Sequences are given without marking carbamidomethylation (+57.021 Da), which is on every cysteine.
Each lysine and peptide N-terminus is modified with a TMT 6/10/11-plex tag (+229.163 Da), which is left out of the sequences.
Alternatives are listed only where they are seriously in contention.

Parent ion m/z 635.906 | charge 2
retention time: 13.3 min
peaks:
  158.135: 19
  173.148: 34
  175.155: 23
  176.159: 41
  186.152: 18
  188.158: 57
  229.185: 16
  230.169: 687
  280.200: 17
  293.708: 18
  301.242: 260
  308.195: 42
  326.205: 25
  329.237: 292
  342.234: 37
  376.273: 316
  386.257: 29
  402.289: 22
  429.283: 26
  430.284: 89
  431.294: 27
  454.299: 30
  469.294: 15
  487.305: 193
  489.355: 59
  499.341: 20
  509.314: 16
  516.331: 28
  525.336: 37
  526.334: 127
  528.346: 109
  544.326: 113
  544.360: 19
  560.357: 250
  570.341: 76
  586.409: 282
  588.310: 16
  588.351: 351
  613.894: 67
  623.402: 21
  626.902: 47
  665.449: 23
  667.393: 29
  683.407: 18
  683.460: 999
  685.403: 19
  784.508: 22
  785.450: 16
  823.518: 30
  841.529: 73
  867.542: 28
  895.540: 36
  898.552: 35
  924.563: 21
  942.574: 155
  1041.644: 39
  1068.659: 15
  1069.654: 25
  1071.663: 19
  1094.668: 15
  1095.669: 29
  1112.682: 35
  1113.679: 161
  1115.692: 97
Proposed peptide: VTGTPPIK
How sure: very high
Modifications: only the fixed ones; Molecular formula: C53[13C]8H105N11[15N]2O15; Theoretical neutral mass: 1269.8062 Da; Intensity explained: 75%; Bond coverage: 7 of 7; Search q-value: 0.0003; Precursor neutral mass: 1269.797 Da; Order not fixed by the main ion series: none
Identified fragments: 376.27 [y1+ +K] | 489.36 [y2+ +I] | 586.41 [y3+ +P] | 683.46 [y4+ +P] | 342.23 [y4++] | 784.51 [y5+ +T] | 841.53 [y6+ +G] | 942.57 [y7+ +T] | 329.24 [b1+ +V] | 430.28 [b2+ +T] | 487.31 [b3+ +G] | 588.35 [b4+ +T] | 685.40 [b5+ +P] | 895.54 [b7+ +PI] | 665.45 [y4-H2O+] | 823.52 [y6-H2O+] | 924.56 [y7-H2O+] | 469.29 [b3-H2O+] | 570.34 [b4-H2O+] | 667.39 [b5-H2O+] | 301.24 [a1+] | 402.29 [a2+] | 560.36 [a4+] | 867.54 [a7+] | 626.90 [precursor-H2O++] | 308.20 [internal PPI] | 230.17 [intact tag]

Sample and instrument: The sample was digested using trypsin. Which fragmentation method? HCD.